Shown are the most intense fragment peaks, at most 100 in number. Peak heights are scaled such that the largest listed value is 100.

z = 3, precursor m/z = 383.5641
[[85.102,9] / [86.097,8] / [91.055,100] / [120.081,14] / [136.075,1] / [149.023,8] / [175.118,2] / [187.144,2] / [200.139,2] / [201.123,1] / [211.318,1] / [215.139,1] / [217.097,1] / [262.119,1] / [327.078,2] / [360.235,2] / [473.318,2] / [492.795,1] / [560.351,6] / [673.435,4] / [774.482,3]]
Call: FNLTISIGKR (0.99)
Modifications: none; Error: -0.8 ppm; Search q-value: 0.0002; Taxon: Candidatus Nitrosocaldus
Peak labels: 86.097 = immonium L/I | 120.081 = immonium F | 175.118 = y(1) | 262.119 = b(2) | 360.235 = y(3) | 473.318 = y(4) | 492.795 = y(9)-NH3²⁺ | 560.351 = y(5) | 673.435 = y(6) | 774.482 = y(7)

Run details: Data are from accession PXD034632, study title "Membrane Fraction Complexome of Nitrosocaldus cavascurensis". In terms of species, the sample is from Candidatus Nitrosocaldus cavascurensis. Recorded for this sample: material: cell membrane fraction; medium: freshwater medium with 1 mM ammonium chloride and 1 mM pyruvate; setting: bioreactor batch culture at 68 °C, pH 7.0; extract: n-dodecyl-beta-D-maltoside solubilized membrane proteins, blue-native PAGE gel bands. The protease used was trypsin. Measured on Q Exactive HF. Note that fragments of known charge are reported as if singly charged.